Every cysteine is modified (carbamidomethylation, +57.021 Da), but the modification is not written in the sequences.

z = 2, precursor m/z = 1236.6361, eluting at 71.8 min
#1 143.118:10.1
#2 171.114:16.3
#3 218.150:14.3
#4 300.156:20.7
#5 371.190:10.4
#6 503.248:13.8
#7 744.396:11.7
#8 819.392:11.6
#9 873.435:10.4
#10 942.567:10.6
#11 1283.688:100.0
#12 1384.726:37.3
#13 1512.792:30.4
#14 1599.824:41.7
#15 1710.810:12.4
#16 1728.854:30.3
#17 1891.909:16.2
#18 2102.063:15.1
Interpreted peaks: y2 +AK at 218.150; y9 at 942.567; y12 +PED at 1283.688; y13 +T at 1384.726; y15 +GA at 1512.792; y16 +S at 1599.824; y17 +E at 1728.854; y18 +Y at 1891.909; y20 +PL at 2102.063; b2 +AV at 171.114; b3 +E at 300.156; b4 +A at 371.190; b7 +PLY at 744.396; b8 +E at 873.435; a2 at 143.118; internal PLYE at 503.248
Top hit: AVEAPLYESGATPEDVAQILAEAK
Assignment confidence: 0.90
Mods: none
Elemental formula: C109H174N26O39
Calculated mass: 2471.2431 Da
Precursor error: +5.9 ppm
Intensity explained: 94%
From protein: 7-methyl-GTP pyrophosphatase (BruAb1_2043, Q57AJ0)
Location: 36-59
Precursor neutral mass: 2471.258 Da

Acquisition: Source organism: Brucella abortus. Sample conditions: strain: 104-M; material: cells. The enzyme used for digestion was trypsin. The measurements were made on Q Exactive.